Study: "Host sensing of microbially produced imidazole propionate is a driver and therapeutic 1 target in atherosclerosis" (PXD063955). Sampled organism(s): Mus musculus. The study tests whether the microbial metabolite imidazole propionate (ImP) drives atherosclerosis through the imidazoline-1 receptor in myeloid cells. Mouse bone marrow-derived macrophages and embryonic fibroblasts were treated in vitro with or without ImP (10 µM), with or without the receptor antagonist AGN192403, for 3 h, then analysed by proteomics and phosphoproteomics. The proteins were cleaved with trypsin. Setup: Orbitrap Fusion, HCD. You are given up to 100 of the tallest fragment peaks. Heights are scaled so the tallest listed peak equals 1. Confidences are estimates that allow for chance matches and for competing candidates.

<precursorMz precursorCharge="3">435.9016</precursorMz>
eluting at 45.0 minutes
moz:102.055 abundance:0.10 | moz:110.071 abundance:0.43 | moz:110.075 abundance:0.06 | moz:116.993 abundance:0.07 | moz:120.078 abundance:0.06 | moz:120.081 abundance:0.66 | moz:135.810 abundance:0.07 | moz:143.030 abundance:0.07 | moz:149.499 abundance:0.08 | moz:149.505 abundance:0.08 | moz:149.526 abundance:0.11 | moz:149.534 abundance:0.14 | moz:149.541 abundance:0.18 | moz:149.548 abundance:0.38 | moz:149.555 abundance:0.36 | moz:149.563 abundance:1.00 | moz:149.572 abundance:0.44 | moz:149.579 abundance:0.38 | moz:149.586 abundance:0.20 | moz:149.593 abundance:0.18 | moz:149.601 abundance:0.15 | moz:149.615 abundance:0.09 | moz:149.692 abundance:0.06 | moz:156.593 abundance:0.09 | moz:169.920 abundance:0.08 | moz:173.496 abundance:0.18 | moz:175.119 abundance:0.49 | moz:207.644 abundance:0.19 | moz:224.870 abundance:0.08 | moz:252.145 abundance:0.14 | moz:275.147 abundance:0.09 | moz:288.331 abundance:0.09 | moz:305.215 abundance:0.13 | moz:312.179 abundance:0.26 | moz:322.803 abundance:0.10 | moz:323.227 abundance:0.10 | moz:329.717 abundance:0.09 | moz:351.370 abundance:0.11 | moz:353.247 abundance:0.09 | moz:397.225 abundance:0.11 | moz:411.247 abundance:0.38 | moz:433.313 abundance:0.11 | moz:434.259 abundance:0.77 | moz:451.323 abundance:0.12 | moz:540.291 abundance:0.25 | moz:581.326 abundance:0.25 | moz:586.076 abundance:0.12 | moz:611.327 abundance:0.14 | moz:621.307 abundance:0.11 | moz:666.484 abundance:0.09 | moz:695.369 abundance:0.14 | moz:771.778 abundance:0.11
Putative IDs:
  (tmtpro)-EFNAEVHR - secure
Formula: C51[13C]7H89N15[15N]2O17
Cleavages seen: 7 of 7
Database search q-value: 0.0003
Observed mass: 1304.683 Da
Order taken from the database: none
Peak identities: b1 434.259, imm(F) 120.081, y1 175.119, imm(H) 110.071, y3 411.247, y2 312.179, b2 581.326, y4 540.291, y5 611.327, b3 695.369, intact tag 305.215, imm(E) 102.055, y2++ 156.593